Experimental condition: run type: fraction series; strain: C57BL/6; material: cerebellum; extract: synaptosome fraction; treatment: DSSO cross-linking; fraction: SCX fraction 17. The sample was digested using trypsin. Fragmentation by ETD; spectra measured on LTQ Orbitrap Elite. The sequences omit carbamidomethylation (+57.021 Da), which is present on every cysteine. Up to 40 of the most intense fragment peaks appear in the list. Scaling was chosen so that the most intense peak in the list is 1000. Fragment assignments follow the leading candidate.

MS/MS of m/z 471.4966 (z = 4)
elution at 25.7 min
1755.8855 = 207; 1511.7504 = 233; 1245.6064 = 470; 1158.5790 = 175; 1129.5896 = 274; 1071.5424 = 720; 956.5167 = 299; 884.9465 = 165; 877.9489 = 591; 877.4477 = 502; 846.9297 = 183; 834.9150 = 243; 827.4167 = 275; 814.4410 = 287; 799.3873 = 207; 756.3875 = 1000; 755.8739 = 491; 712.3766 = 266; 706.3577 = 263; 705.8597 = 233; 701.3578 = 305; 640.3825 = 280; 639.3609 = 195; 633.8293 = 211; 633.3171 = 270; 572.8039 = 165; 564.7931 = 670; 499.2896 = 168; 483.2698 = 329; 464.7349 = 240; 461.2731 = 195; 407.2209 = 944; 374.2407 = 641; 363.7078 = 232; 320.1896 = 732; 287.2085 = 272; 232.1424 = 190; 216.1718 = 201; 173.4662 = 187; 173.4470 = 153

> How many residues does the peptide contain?
Its length is 19 residues.

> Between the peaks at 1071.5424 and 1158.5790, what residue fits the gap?
Here the gap is 87.0366, a match for serine (S) with its residue mass of 87.0320.

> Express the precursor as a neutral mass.
Take the m/z, subtract 1.00728, multiply what remains by 4, and you get 1881.957 Da.

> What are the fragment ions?
216.1718 c2
232.1424 z2
287.2085 c3
320.1896 z6²⁺
363.7078 z7²⁺
374.2407 c4
407.2209 z8²⁺
461.2731 c5
464.7349 z9²⁺
483.2698 z5
499.2896 y5
564.7931 z11²⁺
633.3171 z12²⁺
640.3825 z6+H
701.3578 c14²⁺
755.8739 z15²⁺
799.3873 z16²⁺
814.4410 z8+H
834.9150 z17²⁺
877.4477 c18²⁺
877.9489 c18²⁺ M+1
956.5167 c10
1071.5424 c11
1129.5896 z11+H
1158.5790 c12
1245.6064 c13
1511.7504 z15+H

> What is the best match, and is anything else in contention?
#1 VVASSTGHLSDSSRGPPTK 0.99

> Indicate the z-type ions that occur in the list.
z2, z5, z6, z7, z8, z9, z11, z12, z15, z16 and z17.